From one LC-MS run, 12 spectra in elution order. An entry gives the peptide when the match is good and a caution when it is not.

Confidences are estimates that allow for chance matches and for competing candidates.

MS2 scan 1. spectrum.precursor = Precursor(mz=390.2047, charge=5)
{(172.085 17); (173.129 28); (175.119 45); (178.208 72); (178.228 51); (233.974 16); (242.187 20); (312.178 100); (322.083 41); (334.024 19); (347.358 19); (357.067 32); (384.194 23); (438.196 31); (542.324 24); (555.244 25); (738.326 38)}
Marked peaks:
172.085: y(4)^3+
175.119: y(1)
242.187: b(2)
312.178: y(2)
438.196: y(7)^2+
555.244: y(9)^2+
738.326: y(6)
What it could be: {"KLPK(+114.04)GTVSFHSHSDHR": 0.65, "K(+114.04)LPKGTVSFHSHSDHR": 0.25}
Protein: Cold shock domain-containing protein E1 (CSDE1, O75534)
Location: 412-427
Observed mass: 1945.987 Da

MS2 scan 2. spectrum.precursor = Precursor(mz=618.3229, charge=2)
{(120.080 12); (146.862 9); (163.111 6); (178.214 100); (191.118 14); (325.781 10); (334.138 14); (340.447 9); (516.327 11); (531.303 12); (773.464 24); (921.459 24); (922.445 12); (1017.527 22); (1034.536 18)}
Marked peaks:
120.080: Imm-F
191.118: a(2)
334.138: b(3)
516.327: y(3)
773.464: y(6)
1017.527: y(8)
What it could be: {"FADEGTVVK(+114.04)R": 0.90}
Mass error: +0.5 ppm
Protein: Putative E3 ubiquitin-protein ligase UBR7 (UBR7, Q8N806)
Location: 390-399
Observed mass: 1234.631 Da
Residues the ladder does not order: F1-A2, G5-V7, V8-R10

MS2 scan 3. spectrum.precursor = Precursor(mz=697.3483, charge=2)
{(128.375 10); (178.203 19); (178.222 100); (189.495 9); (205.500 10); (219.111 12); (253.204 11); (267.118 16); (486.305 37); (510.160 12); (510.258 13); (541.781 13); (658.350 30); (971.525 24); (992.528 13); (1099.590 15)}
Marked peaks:
267.118: a(2)
486.305: y(4)
541.781: y(9)-NH3^2+
658.350: y(6)
971.525: y(8)
1099.590: y(9)
What it could be: {"YMQAK(+114.04)GDPITR": 0.90}
Mass error: +0.0 ppm
Protein: Pogo transposable element with KRAB domain (POGK, Q9P215)
Location: 272-282
Observed mass: 1392.682 Da
Residues the ladder does not order: Y1-M2, A4-K5, G6-D7, P8-R11

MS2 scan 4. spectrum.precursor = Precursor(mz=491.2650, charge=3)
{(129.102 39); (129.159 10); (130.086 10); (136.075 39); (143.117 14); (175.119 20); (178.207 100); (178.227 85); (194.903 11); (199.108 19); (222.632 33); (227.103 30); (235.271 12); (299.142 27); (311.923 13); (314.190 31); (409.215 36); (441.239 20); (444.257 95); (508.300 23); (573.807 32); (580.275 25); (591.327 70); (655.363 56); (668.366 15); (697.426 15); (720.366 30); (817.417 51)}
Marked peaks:
175.119: y(1)
199.108: int PE-CO
222.632: y(4)^2+
227.103: int PE
409.215: y(7)^2+
441.239: b(6)^2+
444.257: y(4)
508.300: b(3)
591.327: y(5)
655.363: b(4)
720.366: y(6)
817.417: y(7)
What it could be: {"KK(+114.04)HFPEFPATR": 0.90, "K(+114.04)KHFPEFPATR": 0.10}
Mass error: -0.0 ppm
Protein: Coiled-coil domain-containing protein 50 (CCDC50, Q8IVM0)
Location: 128-138
Observed mass: 1470.773 Da
Residues the ladder does not order: K1-H3, P8-T10

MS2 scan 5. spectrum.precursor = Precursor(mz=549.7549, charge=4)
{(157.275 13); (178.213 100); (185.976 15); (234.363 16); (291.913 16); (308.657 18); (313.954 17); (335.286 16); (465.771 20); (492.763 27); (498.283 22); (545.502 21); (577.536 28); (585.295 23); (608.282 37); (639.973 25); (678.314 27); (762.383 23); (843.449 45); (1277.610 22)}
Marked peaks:
498.283: y(4)
545.502: p-NH3^4+
608.282: y(10)^2+
639.973: y(15)^3+
678.314: y(16)^3+
843.449: y(7)
What it could be: {"YDAK(+114.04)C(+57.02)TKPDC(+57.02)PFTHVSR": 0.50, "YDAKC(+57.02)TK(+114.04)PDC(+57.02)PFTHVSR": 0.40}
Protein: Zinc finger CCCH domain-containing protein 14 (ZC3H14, Q6PJT7)
Location: 643-659
Observed mass: 2194.990 Da

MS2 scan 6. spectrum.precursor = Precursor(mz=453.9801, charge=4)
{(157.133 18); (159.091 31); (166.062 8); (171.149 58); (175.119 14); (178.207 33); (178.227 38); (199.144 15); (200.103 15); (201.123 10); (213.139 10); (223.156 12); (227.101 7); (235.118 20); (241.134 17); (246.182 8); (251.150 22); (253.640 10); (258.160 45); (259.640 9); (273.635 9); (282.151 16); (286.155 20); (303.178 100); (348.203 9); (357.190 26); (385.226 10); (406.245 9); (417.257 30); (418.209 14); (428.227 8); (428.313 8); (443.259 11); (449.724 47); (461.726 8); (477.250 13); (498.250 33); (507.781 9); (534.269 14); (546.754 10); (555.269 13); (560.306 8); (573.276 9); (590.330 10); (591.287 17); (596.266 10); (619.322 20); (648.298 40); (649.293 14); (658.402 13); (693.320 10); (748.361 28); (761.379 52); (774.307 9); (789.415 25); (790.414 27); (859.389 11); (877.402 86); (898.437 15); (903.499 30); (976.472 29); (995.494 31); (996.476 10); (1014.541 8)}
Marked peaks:
175.119: y(1)
286.155: y(2)-NH3
303.178: y(2)
348.203: int PHL
357.190: b(3)
418.209: y(3)
449.724: y(7)^2+
477.250: int K(+114.04)YA
498.250: y(8)^2+
534.269: int GK(+114.04)YA
546.754: y(9)-NH3^2+
555.269: y(9)^2+
573.276: b(5)-H2O
590.330: int K(+114.04)YAI
591.287: b(5)
648.298: y(5)
693.320: int PHLTED
761.379: y(6)
898.437: y(7)
995.494: y(8)
What it could be: {"GGK(+114.04)YAINPHLTEDQR": 0.99}
Mass error: -0.1 ppm
Protein: RNA-binding protein NOB1 (NOB1, Q9ULX3)
Location: 331-345
Observed mass: 1811.891 Da
Residues the ladder does not order: G1-K3, Y4-A5, T11-E12

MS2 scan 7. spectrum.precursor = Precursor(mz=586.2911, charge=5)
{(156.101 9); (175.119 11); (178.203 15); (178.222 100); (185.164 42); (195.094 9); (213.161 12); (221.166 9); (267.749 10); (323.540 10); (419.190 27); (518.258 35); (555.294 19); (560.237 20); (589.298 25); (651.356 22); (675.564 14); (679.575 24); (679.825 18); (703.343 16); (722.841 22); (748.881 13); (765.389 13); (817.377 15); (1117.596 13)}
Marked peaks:
175.119: y(1)
185.164: a(2)
213.161: b(2)
419.190: y(3)
518.258: y(4)
589.298: y(5)
703.343: y(6)
722.841: y(13)^2+
817.377: y(7)
What it could be: {"VLPGMHHPIQMK(+114.04)PADSEKNNAVEDR": 0.75, "VLPGMHHPIQMKPADSEK(+114.04)NNAVEDR": 0.15}
Protein: CUGBP Elav-like family member 1 (CELF1, Q92879)
Location: 84-108
Observed mass: 2926.419 Da

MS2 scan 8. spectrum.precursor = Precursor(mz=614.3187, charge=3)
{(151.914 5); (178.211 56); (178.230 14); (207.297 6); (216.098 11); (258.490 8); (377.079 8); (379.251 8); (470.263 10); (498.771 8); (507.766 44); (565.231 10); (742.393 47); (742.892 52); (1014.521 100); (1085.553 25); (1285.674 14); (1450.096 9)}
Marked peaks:
216.098: int SQ
470.263: int PTSLA
507.766: y(7)^2+
742.393: y(12)^2+
742.892: y(12)^2+ iso1
1014.521: y(7)
1085.553: y(8)
1285.674: y(10)
What it could be: {"AASQPTSLAPEK(+114.04)LREE": 0.90}
Mass error: +0.9 ppm
Protein: Membrane-bound acylglycerophosphatidylinositol O-acyltransferase MBOAT7 (MBOAT7, Q96N66)
Location: 457-472
Observed mass: 1839.934 Da
Residues the ladder does not order: A1-Q4, P5-T6, S7-L8, P10-E16

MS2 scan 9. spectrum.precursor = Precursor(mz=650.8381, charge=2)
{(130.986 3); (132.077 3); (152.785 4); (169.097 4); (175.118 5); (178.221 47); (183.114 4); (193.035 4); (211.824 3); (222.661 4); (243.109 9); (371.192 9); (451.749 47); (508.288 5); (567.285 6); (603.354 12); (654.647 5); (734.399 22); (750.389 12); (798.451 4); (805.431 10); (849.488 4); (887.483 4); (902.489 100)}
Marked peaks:
169.097: int PA
175.118: y(1)
451.749: y(7)^2+
508.288: y(8)^2+
567.285: b(6)
603.354: y(4)
734.399: y(5)
805.431: y(6)
902.489: y(7)
What it could be: {"(-17.03)-QSSLPAMSK(+114.04)VR": 0.99}
Mass error: +0.9 ppm
Protein: Protein wntless homolog (WLS, Q5T9L3)
Location: 411-421
Observed mass: 1299.662 Da
Residues the ladder does not order: Q1-S3, S8-V10

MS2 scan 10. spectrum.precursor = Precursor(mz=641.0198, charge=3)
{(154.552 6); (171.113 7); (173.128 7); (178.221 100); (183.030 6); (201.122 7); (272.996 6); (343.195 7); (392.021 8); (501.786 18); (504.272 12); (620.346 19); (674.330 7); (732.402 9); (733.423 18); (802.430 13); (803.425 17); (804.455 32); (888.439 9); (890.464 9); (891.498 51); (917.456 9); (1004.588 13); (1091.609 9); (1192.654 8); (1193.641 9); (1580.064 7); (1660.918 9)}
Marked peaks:
173.128: int SL-CO
201.122: int SL
343.195: int LTQ
620.346: y(5)
733.423: y(6)
802.430: y(14)-NH3^2+
804.455: y(7)
891.498: y(8)
917.456: b(8)
1004.588: y(9)
1091.609: y(10)
1192.654: y(11)
What it could be: {"KATEGK(+114.04)TSLSALTQLMK": 0.60, "K(+114.04)ATEGKTSLSALTQLMK": 0.30}
Protein: Syntaxin-binding protein 3 (STXBP3, O00186)
Location: 316-332
Observed mass: 1920.038 Da

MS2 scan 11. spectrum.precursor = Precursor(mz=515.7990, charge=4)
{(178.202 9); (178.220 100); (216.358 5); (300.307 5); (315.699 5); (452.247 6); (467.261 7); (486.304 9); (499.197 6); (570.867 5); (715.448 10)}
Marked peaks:
467.261: b(8)^2+
715.448: y(5)
What it could be: {"KIATEKDFLEAVNK(+114.04)VIK": 0.40, "K(+114.04)IATEKDFLEAVNKVIK": 0.05}
Observed mass: 2059.167 Da

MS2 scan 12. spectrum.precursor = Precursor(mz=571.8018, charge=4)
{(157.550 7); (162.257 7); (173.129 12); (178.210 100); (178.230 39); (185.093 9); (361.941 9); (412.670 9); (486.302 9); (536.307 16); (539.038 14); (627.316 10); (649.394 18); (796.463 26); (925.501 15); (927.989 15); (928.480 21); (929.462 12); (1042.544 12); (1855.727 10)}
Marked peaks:
536.307: y(4)
649.394: y(5)
796.463: y(6)
925.501: y(7)
927.989: y(14)^2+
What it could be: {"QTSIETDRVSK(+114.04)EFIEFLK": 0.90}
Mass error: +1.5 ppm
Protein: Rab5 GDP/GTP exchange factor (RABGEF1, Q9UJ41)
Location: 130-147
Observed mass: 2283.178 Da
Residues the ladder does not order: Q1-I4, E5-K11, E15-K18

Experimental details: Taxonomy: Homo sapiens. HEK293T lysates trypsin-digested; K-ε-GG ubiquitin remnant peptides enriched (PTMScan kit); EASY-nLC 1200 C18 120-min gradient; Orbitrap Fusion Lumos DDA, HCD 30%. Sample details: strain: HEK293T; material: cells; extract: K-ε-GG ubiquitin remnant peptide enrichment. Proteolysis: trypsin. Spectra were recorded on Orbitrap Fusion Lumos using HCD fragmentation.